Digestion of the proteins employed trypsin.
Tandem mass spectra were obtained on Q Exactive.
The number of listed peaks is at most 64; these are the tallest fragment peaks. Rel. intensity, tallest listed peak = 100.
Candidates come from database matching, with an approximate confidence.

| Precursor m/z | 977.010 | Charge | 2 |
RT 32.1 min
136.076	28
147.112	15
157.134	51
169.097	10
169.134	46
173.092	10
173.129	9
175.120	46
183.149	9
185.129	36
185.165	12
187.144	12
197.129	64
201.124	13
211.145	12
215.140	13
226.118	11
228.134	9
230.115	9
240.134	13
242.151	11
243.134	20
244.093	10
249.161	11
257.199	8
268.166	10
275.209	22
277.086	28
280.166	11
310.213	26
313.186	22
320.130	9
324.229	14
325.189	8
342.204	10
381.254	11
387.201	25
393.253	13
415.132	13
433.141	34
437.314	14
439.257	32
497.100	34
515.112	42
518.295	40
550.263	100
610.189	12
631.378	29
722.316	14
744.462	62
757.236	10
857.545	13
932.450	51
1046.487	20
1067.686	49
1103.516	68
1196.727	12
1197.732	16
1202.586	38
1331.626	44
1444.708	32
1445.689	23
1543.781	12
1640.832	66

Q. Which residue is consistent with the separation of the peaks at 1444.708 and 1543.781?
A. The residue mass of valine (V) is 99.068, which matches the gap of 99.073.

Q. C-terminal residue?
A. Arginine [R].

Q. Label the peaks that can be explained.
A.
175.120: y1 +R
387.201: y3 +PD
550.263: y4 +Y
722.316: y6 +GD
932.450: y8 +PL
1046.487: y9 +N
1103.516: y10 +G
1202.586: y11 +V
1331.626: y12 +E
1444.708: y13 +I
1543.781: y14 +V
1640.832: y15 +P
185.129: b2 +AL
313.186: b3 +Q
157.134: a2
169.134: int(PV-CO)
183.149: int(PL-CO)
197.129: int(PV)
211.145: int(PL)
215.140: int(IE-CO)
226.118: int(QP)
242.151: int(LQ)
243.134: int(IE)
268.166: int(PLG)
310.213: int(PVI)
325.189: int(QPV)
342.204: int(VIE)
439.257: int(PVIE)
136.076: imm Y

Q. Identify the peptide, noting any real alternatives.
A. ALQPVIEVGNPLGDYPDR
Est. probability: 99%